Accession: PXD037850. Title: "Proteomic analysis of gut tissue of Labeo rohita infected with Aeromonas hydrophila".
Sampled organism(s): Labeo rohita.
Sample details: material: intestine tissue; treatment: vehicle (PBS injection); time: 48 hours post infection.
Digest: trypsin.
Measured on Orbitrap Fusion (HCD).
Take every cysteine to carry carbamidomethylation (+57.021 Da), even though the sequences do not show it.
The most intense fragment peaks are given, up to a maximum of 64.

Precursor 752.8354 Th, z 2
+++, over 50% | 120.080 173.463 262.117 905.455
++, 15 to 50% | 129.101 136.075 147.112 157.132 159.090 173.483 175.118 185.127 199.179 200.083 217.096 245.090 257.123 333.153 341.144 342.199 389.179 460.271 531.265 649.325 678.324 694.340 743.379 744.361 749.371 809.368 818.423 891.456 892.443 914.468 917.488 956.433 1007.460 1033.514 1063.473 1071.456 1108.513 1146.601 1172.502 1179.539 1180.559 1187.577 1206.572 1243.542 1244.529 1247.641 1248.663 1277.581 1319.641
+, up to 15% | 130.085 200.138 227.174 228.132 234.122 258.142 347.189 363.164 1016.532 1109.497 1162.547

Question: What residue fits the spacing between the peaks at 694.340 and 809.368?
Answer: Between the peaks lies a gap of 115.028, matching aspartate (D), for which the residue mass is 115.027.

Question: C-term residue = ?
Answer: K (lysine).

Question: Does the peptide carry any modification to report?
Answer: Yes. What should be reported: oxidation on M9.

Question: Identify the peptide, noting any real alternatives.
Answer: FNATDFDSM[Oxidation]LAEK
Match confidence: almost certain
Competing matches: n/a

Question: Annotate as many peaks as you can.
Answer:
| m/z | ion |
|---|---|
| 147.112 | y1 |
| 347.189 | y3 |
| 460.271 | y4 |
| 694.340 | y6 |
| 809.368 | y7 |
| 956.433 | y8 |
| 1071.456 | y9 |
| 1172.502 | y10 |
| 1243.542 | y11 |
| 262.117 | b2 |
| 333.153 | b3 |
| 129.101 | y1-H2O |
| 130.085 | y1-NH3 |
| 258.142 | y2-H2O |
| 1007.460 | y9-CH4SO |
| 1108.513 | y10-CH4SO |
| 1179.539 | y11-CH4SO |
| 245.090 | b2-NH3 |
| 234.122 | a2 |
| 120.080 | imm(F) |

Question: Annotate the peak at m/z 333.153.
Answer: The peak at m/z 333.153 is b3: the first 3 residues (FNA), charge 1+.

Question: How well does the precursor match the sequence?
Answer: The mass error is +0.7 ppm, as the calculated m/z is 752.8349.

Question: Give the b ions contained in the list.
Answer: b2 and b3.